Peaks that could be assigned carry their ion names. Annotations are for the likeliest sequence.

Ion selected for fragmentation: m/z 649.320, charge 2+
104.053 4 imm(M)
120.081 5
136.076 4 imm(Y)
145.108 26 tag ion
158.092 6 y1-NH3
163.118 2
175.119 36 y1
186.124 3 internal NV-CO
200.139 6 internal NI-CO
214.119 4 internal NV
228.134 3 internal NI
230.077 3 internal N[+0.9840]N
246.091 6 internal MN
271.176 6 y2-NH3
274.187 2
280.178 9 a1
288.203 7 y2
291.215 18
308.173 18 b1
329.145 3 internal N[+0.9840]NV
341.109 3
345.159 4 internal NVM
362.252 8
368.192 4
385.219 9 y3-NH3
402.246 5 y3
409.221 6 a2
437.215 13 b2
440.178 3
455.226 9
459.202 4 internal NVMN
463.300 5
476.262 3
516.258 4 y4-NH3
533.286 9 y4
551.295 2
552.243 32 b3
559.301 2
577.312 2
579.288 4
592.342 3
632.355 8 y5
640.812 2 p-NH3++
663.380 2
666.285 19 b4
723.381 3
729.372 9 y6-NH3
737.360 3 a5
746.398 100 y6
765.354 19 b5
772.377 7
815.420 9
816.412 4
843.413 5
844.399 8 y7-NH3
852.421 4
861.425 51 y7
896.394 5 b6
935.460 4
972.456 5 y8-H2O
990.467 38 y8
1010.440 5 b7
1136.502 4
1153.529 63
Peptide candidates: {"[+144.1021]-YEN[+0.9840]NVMNIR": "99%"}
Mods: an iTRAQ 4-plex tag on the N-terminus and deamidation on N3; Monoisotopic mass: 1296.6254 Da; Bond coverage: 8 of 8; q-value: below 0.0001; Neutral mass: 1296.625 Da

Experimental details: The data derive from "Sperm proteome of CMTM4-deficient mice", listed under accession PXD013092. Taxonomy: Mus musculus. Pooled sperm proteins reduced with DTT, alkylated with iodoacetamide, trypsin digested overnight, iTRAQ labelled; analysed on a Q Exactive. Sample conditions: material: sperm; itraq mix: Cmtm4 knockout and wild type. Enzymatic digestion was performed using trypsin. Acquisition was done on Q Exactive.